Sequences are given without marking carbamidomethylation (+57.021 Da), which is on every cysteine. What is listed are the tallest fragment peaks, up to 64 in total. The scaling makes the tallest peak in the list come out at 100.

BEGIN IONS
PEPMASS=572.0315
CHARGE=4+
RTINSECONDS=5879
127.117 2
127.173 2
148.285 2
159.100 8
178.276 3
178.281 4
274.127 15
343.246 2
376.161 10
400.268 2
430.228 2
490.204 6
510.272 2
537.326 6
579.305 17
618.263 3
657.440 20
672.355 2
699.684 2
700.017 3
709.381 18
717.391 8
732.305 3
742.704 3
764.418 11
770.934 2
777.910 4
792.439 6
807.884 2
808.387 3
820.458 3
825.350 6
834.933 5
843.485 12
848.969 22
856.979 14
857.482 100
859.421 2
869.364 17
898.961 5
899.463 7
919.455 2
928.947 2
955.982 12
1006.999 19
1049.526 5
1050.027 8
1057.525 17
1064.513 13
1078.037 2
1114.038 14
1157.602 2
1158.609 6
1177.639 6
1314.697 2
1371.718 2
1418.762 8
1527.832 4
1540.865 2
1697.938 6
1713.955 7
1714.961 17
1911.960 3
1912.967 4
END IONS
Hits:
1) DGWNQNHFITPVSTLERDR	0.99
Modified residues: none
Precursor error: -0.7 ppm
Intensity explained: 38%
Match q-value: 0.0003
Neutral mass: 2284.097 Da
Residues whose order the peaks leave open: D1-G2, F8-I9, T10-T14, L15-E16
Ions assigned: z1 159.100, z2 274.127, c3 376.161, z3 430.228, c4 490.204, z10(2+) 579.305, c5 618.263, z5 672.355, z17(3+) 699.684, z17(3+) M+1 700.017, z12(2+) 709.381, c6 732.305, z13(2+) 777.910, c14(2+) 807.884, c14(2+) M+1 808.387, z14(2+) 834.933, c7 869.364, z15(2+) 898.961, z15(2+) M+1 899.463, c16(2+) 928.947, z16(2+) 955.982, c17(2+) 1006.999, c18(2+) 1064.513, z10 1157.602, z10+H 1158.609, z12+H 1418.762, z16+H 1911.960, z16+H M+1 1912.967

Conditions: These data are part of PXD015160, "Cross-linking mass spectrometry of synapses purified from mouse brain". The sample was prepared from Mus musculus. The digestion used trypsin. Which instrument and fragmentation? LTQ Orbitrap and ETD.